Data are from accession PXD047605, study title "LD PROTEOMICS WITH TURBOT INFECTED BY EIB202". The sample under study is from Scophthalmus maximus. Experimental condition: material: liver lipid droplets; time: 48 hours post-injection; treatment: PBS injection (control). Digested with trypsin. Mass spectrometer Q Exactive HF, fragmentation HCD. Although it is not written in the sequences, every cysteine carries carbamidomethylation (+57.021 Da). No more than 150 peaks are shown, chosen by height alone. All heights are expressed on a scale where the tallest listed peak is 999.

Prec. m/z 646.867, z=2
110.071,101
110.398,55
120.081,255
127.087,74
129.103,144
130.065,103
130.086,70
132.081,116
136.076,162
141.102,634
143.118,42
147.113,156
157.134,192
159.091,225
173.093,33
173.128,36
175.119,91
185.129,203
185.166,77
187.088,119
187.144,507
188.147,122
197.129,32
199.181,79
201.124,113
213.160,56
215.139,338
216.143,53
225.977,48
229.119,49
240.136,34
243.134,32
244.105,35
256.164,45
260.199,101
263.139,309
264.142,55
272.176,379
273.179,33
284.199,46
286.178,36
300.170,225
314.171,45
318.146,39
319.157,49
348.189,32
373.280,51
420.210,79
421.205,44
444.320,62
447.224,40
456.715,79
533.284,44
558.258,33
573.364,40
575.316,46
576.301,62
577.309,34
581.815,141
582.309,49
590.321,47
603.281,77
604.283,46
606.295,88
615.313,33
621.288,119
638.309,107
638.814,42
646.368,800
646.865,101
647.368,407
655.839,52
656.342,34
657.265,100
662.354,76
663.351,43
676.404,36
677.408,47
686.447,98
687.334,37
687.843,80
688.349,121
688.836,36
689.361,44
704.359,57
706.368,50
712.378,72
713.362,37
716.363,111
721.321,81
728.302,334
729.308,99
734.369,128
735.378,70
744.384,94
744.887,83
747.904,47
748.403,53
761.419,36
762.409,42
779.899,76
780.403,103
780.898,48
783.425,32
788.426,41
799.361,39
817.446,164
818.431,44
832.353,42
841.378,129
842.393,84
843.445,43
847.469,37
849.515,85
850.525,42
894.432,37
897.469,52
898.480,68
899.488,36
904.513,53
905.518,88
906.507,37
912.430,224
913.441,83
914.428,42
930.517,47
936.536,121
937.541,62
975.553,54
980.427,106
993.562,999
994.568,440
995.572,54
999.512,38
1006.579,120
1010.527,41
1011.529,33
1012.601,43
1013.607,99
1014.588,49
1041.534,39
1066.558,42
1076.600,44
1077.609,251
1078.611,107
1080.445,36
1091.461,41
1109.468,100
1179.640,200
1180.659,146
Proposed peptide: IWGSYLEAILK [near certain, 99%]
Theoretical neutral mass: 1291.7176 Da | Explained intensity: 27% | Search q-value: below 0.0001 | Order not shown by the fragments: none
Annotation: 993.562 -> y9, 994.568 -> y9 M+1, 272.176 -> a2, 159.091 -> W immonium, 300.170 -> b2, 1179.640 -> y10, 136.076 -> Y immonium, 147.113 -> y1, 129.103 -> y1-H2O, 581.815 -> y10-NH3^2, 936.536 -> y8, 260.199 -> y2, 646.865 -> prec^2, 686.447 -> y6, 849.515 -> y7, 130.086 -> y1-NH3, 444.320 -> y4, 937.541 -> y8 M+1, 975.553 -> y9-H2O, 995.572 -> y9 M+2, 373.280 -> y3, 590.321 -> y10^2, 314.171 -> internal-LEA, 421.205 -> internal-GSYL, 850.525 -> y7 M+1, 573.364 -> y5, 273.179 -> a2 M+1
Probably co-isolated: TLATDILM[+15.9949]GVLK, charge 2, m/z 645.87; its peaks: 215.139 -> b2, 286.178 -> b3, 676.404 -> y6, 904.513 -> y8, 1076.600 -> y10